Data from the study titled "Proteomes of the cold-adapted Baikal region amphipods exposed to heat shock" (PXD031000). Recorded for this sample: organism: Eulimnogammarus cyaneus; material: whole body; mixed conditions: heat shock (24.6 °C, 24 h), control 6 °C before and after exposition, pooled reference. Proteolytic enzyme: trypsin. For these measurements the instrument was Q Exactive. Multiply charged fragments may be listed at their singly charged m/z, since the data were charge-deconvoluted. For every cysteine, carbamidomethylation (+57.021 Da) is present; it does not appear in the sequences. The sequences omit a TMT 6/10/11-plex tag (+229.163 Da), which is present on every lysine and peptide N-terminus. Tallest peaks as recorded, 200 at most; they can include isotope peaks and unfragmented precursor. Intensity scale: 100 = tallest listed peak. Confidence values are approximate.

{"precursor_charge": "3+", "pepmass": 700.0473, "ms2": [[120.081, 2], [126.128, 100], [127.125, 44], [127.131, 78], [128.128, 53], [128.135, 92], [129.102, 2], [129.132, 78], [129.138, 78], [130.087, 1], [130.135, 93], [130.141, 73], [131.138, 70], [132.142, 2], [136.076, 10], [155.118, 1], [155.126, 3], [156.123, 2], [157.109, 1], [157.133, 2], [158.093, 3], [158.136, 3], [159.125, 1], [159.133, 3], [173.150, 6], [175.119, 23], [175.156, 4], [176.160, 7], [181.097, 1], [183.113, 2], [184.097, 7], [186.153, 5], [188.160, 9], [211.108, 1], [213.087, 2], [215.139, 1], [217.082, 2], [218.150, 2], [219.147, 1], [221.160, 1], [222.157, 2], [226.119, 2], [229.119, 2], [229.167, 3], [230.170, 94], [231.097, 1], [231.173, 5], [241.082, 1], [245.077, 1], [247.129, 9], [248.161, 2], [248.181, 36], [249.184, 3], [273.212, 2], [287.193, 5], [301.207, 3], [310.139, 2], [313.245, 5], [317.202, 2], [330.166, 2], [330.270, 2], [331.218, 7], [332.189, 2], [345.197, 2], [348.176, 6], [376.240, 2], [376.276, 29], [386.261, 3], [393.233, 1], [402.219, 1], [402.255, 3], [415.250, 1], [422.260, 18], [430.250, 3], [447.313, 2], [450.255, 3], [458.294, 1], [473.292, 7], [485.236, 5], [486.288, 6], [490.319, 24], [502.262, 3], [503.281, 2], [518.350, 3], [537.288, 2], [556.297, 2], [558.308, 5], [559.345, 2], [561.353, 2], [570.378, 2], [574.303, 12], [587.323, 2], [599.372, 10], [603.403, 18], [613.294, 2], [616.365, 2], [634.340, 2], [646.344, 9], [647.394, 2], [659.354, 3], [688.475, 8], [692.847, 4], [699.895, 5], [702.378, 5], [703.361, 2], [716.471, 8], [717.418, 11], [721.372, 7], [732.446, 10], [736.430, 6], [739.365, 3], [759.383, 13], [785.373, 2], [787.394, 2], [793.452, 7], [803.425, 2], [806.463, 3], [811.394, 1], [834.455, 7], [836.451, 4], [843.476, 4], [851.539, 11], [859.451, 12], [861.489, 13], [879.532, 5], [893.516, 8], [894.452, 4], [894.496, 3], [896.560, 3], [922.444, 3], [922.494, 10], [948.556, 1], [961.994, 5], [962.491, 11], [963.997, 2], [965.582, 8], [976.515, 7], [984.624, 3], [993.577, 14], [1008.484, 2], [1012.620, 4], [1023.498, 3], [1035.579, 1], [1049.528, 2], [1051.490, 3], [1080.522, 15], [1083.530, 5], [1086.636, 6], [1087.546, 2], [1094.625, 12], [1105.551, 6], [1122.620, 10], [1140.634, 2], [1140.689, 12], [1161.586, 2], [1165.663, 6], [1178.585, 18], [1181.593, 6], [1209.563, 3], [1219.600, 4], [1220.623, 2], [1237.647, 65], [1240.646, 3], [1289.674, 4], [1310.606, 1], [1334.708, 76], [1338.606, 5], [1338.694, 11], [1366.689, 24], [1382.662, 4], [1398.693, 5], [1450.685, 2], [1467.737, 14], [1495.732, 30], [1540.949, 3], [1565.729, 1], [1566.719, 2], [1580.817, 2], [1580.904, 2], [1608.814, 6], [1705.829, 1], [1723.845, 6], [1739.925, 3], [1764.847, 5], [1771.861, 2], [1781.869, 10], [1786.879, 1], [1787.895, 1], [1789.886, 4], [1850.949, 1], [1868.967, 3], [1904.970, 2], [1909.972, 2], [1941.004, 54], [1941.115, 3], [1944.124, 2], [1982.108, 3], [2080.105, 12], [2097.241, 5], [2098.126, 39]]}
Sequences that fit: {"EKYNEDEELNK": "99%"}
Modifications: only the fixed ones; Calculated monoisotopic mass: 2097.1198 Da; Intensity explained: 63%; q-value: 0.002
Matched peaks: [(376.276, "y1 +K"), (490.319, "y2 +N"), (603.403, "y3 +L"), (732.446, "y4 +E"), (861.489, "y5 +E"), (976.515, "y6 +D"), (1105.551, "y7 +E"), (1219.600, "y8 +N"), (1382.662, "y9 +Y"), (1739.925, "y10 +K"), (716.471, "b2 +EK"), (879.532, "b3 +Y"), (993.577, "b4 +N"), (1122.620, "b5 +E"), (1237.647, "b6 +D"), (1366.689, "b7 +E"), (1495.732, "b8 +E"), (1608.814, "b9 +L"), (473.292, "y2-NH3"), (843.476, "y5-H2O"), (1087.546, "y7-H2O"), (1220.623, "b6-NH3"), (739.365, "b8-H2O²⁺"), (1705.829, "b10-NH3"), (331.218, "a1"), (688.475, "a2"), (851.539, "a3"), (965.582, "a4"), (1094.625, "a5"), (1338.694, "a7"), (1467.737, "a8"), (1580.817, "a9"), (2098.126, "prec"), (136.076, "imm Y"), (230.170, "tag ion"), (126.128, "reporter"), (127.125, "reporter"), (127.131, "reporter"), (128.128, "reporter"), (128.135, "reporter"), (129.132, "reporter"), (129.138, "reporter"), (130.135, "reporter"), (130.141, "reporter"), (131.138, "reporter"), (132.142, "reporter M+1"), (231.173, "tag ion M+1")]